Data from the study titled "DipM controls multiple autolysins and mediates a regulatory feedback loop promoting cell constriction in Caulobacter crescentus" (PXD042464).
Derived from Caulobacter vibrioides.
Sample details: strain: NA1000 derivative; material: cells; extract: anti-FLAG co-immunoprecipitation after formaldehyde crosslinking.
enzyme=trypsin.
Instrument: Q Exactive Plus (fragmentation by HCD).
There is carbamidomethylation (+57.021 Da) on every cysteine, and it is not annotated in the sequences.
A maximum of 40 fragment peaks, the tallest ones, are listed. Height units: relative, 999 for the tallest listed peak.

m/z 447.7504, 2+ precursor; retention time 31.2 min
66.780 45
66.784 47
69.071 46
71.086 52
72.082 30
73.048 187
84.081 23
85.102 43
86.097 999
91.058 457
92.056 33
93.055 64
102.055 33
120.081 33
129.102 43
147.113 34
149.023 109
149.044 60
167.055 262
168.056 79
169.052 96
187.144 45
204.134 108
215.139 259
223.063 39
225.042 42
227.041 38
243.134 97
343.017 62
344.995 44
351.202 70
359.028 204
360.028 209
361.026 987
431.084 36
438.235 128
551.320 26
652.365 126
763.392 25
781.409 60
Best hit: IETISFGK
Confidence in the match: 0.99
Molecular formula: C41H67N9O13
Backbone bonds with an ion: 7 of 7
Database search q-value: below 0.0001
Protein match: Peptidoglycan-associated lipoprotein (pal, A0A0H3CC28)
Location: 153-160
Taxon: Caulobacter vibrioides
Observed mass: 893.486 Da
Fragment assignments: y(1) +K = 147.113, y(2) +G = 204.134, y(3) +F = 351.202, y(4) +S = 438.235, y(5) +I = 551.320, y(6) +T = 652.365, y(7) +E = 781.409, b(2) +IE = 243.134, y(1)-18 = 129.102, y(7)-18 = 763.392, a(2) = 215.139, imm K-17 = 84.081, imm L/I = 86.097, imm E = 102.055, imm F = 120.081